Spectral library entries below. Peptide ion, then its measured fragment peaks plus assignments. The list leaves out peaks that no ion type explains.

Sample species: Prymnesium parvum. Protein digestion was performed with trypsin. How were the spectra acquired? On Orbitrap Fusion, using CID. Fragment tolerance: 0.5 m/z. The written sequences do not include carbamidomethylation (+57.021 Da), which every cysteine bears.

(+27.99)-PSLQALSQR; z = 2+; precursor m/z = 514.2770
(157.1, 2%) = y(1)-H2O
(175.1, 10%) = y(1)
(185.2, 6%) = a(2)
(213.1, 4%) = b(2)
(298.2, 6%) = a(3)
(303.2, 17%) = y(2)
(308.2, 12%) = b(3)-H2O
(326.1, 22%) = b(3)
(372.2, 4%) = y(3)-H2O
(373.2, 11%) = y(3)-NH3
(390.2, 100%) = y(3)
(408.2, 2%) = y(7)++
(451.8, 2%) = y(8)++
(454.2, 12%) = b(4)
(486.2, 3%) = y(4)-NH3
(503.3, 24%) = y(4)
(505.3, 45%) = p-H2O++
(508.2, 7%) = b(5)-NH3
(525.3, 32%) = b(5)
(574.4, 25%) = y(5)
(638.3, 90%) = b(6)
(702.4, 22%) = y(6)
(725.4, 17%) = b(7)
(853.5, 4%) = b(8)
Confidence: 0.90